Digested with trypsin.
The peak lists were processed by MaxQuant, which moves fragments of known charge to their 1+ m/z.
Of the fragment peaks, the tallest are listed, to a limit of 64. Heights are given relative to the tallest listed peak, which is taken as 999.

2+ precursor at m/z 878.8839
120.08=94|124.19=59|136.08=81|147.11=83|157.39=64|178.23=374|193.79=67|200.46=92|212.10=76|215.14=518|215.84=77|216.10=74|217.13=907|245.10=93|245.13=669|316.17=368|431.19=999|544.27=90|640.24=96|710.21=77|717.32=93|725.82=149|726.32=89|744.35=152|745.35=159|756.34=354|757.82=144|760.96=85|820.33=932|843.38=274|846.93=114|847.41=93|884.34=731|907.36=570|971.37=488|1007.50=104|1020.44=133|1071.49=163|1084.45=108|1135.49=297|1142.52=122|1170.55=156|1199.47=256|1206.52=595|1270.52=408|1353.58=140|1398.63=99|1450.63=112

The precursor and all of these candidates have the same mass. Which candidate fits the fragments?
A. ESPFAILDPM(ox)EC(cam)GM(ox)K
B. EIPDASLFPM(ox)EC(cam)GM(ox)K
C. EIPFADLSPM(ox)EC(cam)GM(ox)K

C

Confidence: near certain
Assignments: y1 (147.11), y5 (640.24), y7 (884.34), y8 (971.37), y9 (1084.45), y10 (1199.47), y11 (1270.52), y13++ (757.82), y7-CH4SO (820.33), y11-CH4SO (1206.52), y12-CH4SO (1353.58), y13-CH4SO (1450.63), y13-CH4SO++ (725.82), a2 (215.14), int PFA (316.17), int PFAD (431.19), int PFADL (544.27), imm(F) (120.08)